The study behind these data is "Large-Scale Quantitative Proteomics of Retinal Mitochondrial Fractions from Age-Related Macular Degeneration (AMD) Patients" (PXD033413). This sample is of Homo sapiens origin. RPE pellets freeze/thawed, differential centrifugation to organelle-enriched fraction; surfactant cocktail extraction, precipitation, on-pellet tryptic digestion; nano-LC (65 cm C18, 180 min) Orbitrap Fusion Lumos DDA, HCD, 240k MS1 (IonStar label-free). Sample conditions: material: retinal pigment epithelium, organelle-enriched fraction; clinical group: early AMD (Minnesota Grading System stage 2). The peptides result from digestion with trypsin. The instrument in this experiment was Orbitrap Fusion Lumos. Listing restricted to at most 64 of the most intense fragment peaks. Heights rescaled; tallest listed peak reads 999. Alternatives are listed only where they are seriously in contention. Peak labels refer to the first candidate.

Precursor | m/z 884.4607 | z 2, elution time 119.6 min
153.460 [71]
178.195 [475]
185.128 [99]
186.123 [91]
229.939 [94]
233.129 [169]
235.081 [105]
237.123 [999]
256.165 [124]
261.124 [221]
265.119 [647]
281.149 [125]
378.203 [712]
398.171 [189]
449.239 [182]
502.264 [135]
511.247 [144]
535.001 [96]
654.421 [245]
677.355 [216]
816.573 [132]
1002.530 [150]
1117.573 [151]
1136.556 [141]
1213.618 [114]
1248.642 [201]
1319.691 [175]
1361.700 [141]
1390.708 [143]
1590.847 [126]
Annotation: {"281.15": "y2 +YV", "677.36": "y6", "1248.64": "y11", "1319.69": "y12 +A", "265.12": "b2 +TY", "378.20": "b3 +L", "449.24": "b4 +A", "1390.71": "b13", "502.26": "b5-H2O", "237.12": "a2", "185.13": "internal LA", "186.12": "internal GK", "233.13": "internal PY-CO", "256.17": "internal LAA", "261.12": "internal PY"}
Candidates, best first:
#1 TYLAALETLDNGKPYV (90%)
Modifications: none
Calculated monoisotopic mass: 1766.9091 Da
Precursor mass error: -1.3 ppm
Share of listed intensity explained: 64%
Bonds covered: 7 of 15
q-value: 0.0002
Protein: Aldehyde dehydrogenase, mitochondrial (ALDH2, P05091)
Taxon: Homo sapiens
Cleavage: one end was not made by the enzyme
Order taken from the database: T1-Y2, L6-D10, N11-K13, Y15-V16